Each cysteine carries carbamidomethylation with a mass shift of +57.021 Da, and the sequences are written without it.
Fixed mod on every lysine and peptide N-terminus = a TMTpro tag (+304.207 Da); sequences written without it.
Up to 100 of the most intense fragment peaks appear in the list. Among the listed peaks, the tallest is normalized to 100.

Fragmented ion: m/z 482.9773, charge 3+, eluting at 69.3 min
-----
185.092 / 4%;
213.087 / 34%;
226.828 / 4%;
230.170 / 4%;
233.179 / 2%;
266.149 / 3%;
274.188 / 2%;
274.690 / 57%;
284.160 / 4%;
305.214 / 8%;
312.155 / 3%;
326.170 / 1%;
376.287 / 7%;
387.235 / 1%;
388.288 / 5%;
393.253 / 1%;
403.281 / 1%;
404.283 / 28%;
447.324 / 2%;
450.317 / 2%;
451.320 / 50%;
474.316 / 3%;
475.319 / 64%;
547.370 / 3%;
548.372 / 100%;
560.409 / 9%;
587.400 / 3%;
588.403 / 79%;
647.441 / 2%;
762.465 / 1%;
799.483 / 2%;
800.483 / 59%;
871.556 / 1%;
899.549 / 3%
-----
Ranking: {"VALPDVPK": "very high"}
Mods: only the fixed ones | Calculated monoisotopic mass: 1445.9103 Da | Mass error: -0.2 ppm | Matched intensity: 93% | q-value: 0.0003 | Neutral mass: 1445.910 Da | Stretches of unproven order: none
Peak labels: internal PD-CO = 185.09; internal PD = 213.09; y2^2 = 274.69; whole tag = 305.21; internal PDV = 312.16; internal LPD = 326.17; a1 = 376.29; b1 = 404.28; a2 = 447.32; y1 = 451.32; b2 = 475.32; y2 = 548.37; a3 = 560.41; b3 = 588.40; y3 = 647.44; y4 = 762.47; b5 = 800.48; a6 = 871.56; b6 = 899.55

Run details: The digesting enzyme was trypsin. Run on Orbitrap Fusion Lumos.